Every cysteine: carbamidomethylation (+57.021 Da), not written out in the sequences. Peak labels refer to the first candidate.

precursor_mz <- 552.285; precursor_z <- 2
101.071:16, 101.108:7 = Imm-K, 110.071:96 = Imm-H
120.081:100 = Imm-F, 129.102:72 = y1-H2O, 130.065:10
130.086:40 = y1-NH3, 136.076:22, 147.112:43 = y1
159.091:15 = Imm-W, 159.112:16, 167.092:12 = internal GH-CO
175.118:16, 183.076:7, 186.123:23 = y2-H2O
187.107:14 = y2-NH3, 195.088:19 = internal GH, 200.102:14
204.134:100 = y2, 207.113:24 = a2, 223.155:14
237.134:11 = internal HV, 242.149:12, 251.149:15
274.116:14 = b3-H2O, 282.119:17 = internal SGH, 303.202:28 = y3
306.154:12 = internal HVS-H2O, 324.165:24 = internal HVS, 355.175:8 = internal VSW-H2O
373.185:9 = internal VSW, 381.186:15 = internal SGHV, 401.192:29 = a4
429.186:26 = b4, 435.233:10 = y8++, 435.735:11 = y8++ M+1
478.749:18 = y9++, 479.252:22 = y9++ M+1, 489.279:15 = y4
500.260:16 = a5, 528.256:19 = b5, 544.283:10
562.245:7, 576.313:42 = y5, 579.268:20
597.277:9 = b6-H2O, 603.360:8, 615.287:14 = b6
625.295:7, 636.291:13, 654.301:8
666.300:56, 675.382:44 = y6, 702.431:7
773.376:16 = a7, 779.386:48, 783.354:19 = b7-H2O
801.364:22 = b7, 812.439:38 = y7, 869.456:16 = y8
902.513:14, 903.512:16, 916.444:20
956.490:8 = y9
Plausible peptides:
  FSGHVSWVGK - very high, 99%
Chemical formula: C52H74N14O13
Share of listed intensity explained: 74%
Backbone bonds with an ion: 9 of 9
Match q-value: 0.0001
Source protein: Acyl-coenzyme A thioesterase 9, mitochondrial (ACOT9, Q9Y305)
Taxon: Homo sapiens
Observed mass: 1102.555 Da
Residues whose order the peaks leave open: none

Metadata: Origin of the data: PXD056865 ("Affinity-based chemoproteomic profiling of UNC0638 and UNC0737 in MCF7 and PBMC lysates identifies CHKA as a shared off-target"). Sample from Homo sapiens. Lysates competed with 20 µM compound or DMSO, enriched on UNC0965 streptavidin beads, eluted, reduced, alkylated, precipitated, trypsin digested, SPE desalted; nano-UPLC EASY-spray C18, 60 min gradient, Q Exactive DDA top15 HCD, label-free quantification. Conditions of this sample: strain: peripheral blood mononuclear cells; material: whole cell lysate; extract: affinity pull-down on immobilised UNC0965 (biotinylated UNC0638). The sample was digested using trypsin. Spectra from Q Exactive. Charge deconvolution was applied to those fragments whose charge was readable.